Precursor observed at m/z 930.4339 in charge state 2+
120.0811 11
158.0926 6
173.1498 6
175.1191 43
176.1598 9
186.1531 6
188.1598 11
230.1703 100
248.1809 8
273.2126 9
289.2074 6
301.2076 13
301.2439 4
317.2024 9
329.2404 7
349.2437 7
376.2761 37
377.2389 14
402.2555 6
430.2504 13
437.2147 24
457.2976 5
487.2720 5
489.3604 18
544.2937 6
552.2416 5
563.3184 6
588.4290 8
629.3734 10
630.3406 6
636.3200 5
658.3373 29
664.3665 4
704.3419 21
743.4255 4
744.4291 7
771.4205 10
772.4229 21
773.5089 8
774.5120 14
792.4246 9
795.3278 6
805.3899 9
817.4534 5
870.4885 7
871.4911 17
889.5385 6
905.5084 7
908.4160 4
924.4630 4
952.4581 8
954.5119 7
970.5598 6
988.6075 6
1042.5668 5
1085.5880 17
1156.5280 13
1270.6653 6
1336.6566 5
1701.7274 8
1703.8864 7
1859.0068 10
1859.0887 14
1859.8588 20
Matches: {"(tmt)-STNGDTFLGGEDFDR": "very high"}
Modifications: a TMT 6/10/11-plex tag on the N-terminus
Elemental formula: C76[13C]4H119N20[15N]O30
Cleavages seen: 8 of 14
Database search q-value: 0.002
Observed mass: 1858.853 Da
Fragment ions:
ion	m/z
y1+ +R	175.12
y3+ +FD	437.21
y4+ +D	552.24
y7+ +GGE	795.33
y8+ +L	908.42
y10+ +TF	1156.53
b1+ +(tmt)-S	317.20
b5+	704.34
b6+ +T	805.39
b7+ +F	952.46
y1-NH3+	158.09
a1+	289.21
a7+	924.46
prec+	1859.86
Imm-F	120.08
cleaved tag	230.17

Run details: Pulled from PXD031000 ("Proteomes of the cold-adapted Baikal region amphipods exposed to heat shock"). Recorded for this sample: organism: Eulimnogammarus cyaneus; material: whole body; mixed conditions: heat shock (24.6 °C, 24 h), control 6 °C before and after exposition, pooled reference. The proteins had been digested by trypsin. What were the spectra measured on? Q Exactive. The software merged each recognised isotope cluster into one peak at charge 1.